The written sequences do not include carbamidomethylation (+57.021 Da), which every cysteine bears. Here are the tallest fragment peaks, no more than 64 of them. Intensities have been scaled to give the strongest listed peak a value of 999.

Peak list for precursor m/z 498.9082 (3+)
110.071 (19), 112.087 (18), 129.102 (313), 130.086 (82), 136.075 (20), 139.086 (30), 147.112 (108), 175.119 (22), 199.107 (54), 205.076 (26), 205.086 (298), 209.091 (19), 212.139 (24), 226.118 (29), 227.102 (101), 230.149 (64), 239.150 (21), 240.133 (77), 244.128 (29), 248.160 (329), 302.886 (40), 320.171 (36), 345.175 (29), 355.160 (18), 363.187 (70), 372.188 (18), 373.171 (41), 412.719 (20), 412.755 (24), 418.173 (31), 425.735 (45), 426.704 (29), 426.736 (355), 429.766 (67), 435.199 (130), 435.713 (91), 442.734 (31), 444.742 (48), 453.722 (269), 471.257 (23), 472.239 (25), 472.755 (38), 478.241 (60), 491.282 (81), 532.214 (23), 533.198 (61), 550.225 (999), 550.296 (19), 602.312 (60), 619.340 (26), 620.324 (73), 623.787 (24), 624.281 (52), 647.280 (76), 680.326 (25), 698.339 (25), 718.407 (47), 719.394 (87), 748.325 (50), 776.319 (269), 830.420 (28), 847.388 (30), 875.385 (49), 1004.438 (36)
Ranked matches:
#1 RYDDPEVQ[Deamidated]KDTK (prob. 80%)
#2 RYDDPEVQKDTK at M+1 (prob. 15%)
Protein: Stress-70 protein, mitochondrial (Hspa9, P38647); Protein positions: 127-138; Species: Mus musculus
Peak annotations for the leading candidate: R-NH3 immonium (112.087), y_1-H2O (129.102), y_1-NH3 (130.086), Y immonium (136.075), y_1 (147.112), int. PE-CO (199.107), int. PE-H2O (209.091), int. PE (227.102), y_2-H2O (230.149), int. KD (244.128), y_2 (248.160), b_2 (320.171), y_3-H2O (345.175), y_3 (363.187), int. Q[Deamidated]KD (373.171), b_3-NH3 (418.173), b_3 (435.199), int. VQ[Deamidated]KD (472.239), y_4 (491.282), b_4-H2O (532.214), b_4-NH3 (533.198), b_4 (550.225), y_5-H2O (602.312), y_5 (620.324), b_10 2+ (624.281), b_5 (647.280), int. PEVQ[Deamidated]KD (698.339), y_6 (719.394), a_6 (748.325), b_6 (776.319), y_7-H2O (830.420), a_7 (847.388), b_7 (875.385), b_8 (1004.438)

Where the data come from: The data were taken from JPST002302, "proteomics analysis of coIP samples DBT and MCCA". Derived from Mus musculus. Conditions of this sample: treatment: IgG control pull-down. Proteolysis: trypsin. The instrument in this experiment was Q Exactive; ions were fragmented by HCD.